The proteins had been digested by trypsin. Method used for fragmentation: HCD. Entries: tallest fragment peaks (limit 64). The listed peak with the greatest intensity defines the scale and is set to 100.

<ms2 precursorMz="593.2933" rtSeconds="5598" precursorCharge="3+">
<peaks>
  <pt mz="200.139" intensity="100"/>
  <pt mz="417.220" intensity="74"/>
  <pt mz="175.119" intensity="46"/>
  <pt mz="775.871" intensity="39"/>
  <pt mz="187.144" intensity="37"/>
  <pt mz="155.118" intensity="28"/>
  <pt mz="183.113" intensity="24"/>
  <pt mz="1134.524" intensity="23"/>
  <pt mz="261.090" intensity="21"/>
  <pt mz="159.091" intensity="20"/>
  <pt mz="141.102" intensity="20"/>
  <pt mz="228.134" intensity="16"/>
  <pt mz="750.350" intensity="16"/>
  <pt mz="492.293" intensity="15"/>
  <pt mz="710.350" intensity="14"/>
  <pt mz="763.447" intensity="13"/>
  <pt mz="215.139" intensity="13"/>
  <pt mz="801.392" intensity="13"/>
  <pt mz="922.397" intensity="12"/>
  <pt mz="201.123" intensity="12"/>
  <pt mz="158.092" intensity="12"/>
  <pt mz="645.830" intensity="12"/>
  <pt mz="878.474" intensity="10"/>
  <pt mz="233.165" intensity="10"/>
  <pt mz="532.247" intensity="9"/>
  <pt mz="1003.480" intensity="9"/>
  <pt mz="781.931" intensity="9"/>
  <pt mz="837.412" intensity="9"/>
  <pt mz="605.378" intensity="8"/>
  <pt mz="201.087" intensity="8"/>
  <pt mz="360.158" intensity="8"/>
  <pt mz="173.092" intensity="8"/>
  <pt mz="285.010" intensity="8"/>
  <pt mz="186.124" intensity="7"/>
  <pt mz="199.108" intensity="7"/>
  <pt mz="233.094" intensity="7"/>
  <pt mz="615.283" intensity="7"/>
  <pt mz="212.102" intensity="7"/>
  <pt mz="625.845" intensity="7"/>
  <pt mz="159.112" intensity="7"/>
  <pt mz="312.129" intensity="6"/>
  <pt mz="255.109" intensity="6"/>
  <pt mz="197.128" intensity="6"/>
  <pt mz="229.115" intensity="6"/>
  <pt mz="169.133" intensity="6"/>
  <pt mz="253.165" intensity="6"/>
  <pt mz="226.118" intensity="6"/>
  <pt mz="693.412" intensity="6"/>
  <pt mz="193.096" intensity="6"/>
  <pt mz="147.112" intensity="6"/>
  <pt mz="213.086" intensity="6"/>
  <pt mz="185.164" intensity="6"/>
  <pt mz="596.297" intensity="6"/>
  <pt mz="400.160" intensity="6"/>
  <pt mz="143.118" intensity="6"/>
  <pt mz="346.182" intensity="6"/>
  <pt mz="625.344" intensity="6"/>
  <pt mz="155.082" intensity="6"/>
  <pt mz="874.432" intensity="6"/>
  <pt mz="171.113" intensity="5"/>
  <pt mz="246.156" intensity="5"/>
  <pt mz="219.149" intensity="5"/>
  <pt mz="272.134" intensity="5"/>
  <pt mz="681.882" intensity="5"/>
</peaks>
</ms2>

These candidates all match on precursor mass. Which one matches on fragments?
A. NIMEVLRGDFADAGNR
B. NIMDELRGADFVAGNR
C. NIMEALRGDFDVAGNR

NIMEVLRGDFADAGNR, candidate A. Matches among the b and y ions: 11 for A, 6 for B and 7 for C.

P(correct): 99%
Fragment annotation: [(158.09, "y1-NH3"), (175.12, "y1"), (200.14, "a2"), (228.13, "b2"), (233.09, "int(ME-CO)"), (261.09, "int(ME)"), (272.13, "y2-NH3"), (346.18, "y3"), (360.16, "int(MEV)"), (417.22, "y4"), (532.25, "y5"), (596.30, "y11++"), (645.83, "y12++"), (710.35, "y13++"), (750.35, "y7"), (775.87, "y14++"), (922.40, "y9")]